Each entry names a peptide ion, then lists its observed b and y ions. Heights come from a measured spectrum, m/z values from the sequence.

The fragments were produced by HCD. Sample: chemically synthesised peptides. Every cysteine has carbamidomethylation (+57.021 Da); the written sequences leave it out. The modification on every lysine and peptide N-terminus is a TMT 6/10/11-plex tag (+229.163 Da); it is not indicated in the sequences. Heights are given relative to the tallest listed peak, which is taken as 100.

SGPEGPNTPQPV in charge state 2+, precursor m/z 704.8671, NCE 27
- 215.14,100 "y2"
- 343.20,1 "y3"
- 440.25,19 "y4"
- 541.30,2 "y5"
- 600.32,8 "b4"
- 657.34,6 "b5"
- 809.42,1 "y8"
- 868.44,8 "b7"
- 969.48,40 "b8"
- 1194.60,44 "b10"

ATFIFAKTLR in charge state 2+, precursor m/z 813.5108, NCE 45
- 175.12,96 "y1"
- 288.20,22 "y2"
- 301.21,99 "b1"
- 389.25,17 "y3"
- 402.26,83 "b2"
- 549.32,100 "b3"
- 662.41,67 "b4"
- 663.41,14 "y9^2"
- 809.48,44 "b5"
- 880.51,24 "b6"
- 964.61,19 "y6"
- 1077.70,19 "y7"
- 1325.81,11 "y9"
- 1451.90,15 "b9"

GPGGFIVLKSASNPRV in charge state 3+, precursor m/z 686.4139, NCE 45
- 274.19,3 "y2"
- 287.19,66 "b1"
- 371.24,32 "y3"
- 384.24,4 "b2"
- 441.27,13 "b3"
- 485.28,7 "y4"
- 498.29,54 "b4"
- 572.32,13 "y5"
- 600.87,11 "y9^2"
- 643.35,8 "y6"
- 645.36,100 "b5"
- 664.43,14 "b9^2"
- 706.94,5 "y11^2"
- 707.94,9 "b10^2"
- 730.38,23 "y7"
- 743.46,8 "b11^2"
- 758.44,61 "b6"
- 786.98,7 "b12^2"
- 837.50,5 "y14^2"
- 844.00,6 "b13^2"
- 857.51,36 "b7"
- 886.03,6 "y15^2"
- 970.59,18 "b8"
- 1087.64,9 "y8"
- 1200.73,17 "y9"
- 1299.79,14 "y10"
- 1412.88,4 "y11"

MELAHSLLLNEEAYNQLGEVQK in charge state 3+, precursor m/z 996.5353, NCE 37
- 361.21,4 "b1"
- 376.28,86 "y1"
- 406.22,34 "b5^2"
- 449.74,100 "b6^2"
- 490.25,13 "b2"
- 504.33,54 "y2"
- 506.28,59 "b7^2"
- 562.82,76 "b8^2"
- 619.36,18 "b9^2"
- 674.37,54 "b4"
- 676.38,32 "b10^2"
- 732.45,16 "y4"
- 740.91,26 "b11^2"
- 789.47,92 "y5"
- 805.43,24 "b12^2"
- 811.43,30 "b5"
- 840.95,18 "b13^2"
- 898.47,24 "b6"
- 902.55,41 "y6"
- 1011.55,21 "b7"
- 1030.61,17 "y7"
- 1124.63,25 "b8"
- 1144.65,22 "y8"
- 1237.72,14 "b9"
- 1307.72,7 "y9"
- 1351.76,7 "b10"
- 1378.75,5 "y10"

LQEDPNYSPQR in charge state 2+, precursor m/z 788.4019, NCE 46
- 175.12,47 "y1"
- 303.18,3 "y2"
- 343.25,46 "b1"
- 400.23,25 "y3"
- 471.31,32 "b2"
- 487.26,11 "y4"
- 600.36,21 "b3"
- 650.33,8 "y5"
- 715.38,78 "b4"
- 764.37,3 "y6"
- 812.44,3 "b5"
- 861.42,100 "y7"
- 926.48,16 "b6"
- 976.45,1 "y8"
- 1089.54,1 "b7"

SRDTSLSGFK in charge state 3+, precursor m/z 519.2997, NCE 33
- 262.18,15 "y2^2"
- 294.67,65 "b3^2"
- 334.20,5 "y4^2"
- 345.19,15 "b4^2"
- 376.28,85 "y1"
- 388.71,20 "b5^2"
- 445.25,35 "b6^2"
- 488.77,40 "b7^2"
- 517.28,30 "b8^2"
- 523.34,40 "y2"
- 580.37,80 "y3"
- 588.33,10 "b3"
- 590.81,10 "b9^2"
- 667.40,100 "y4"
- 780.48,15 "y5"
- 867.51,10 "y6"
- 889.49,5 "b6"
- 968.56,15 "y7"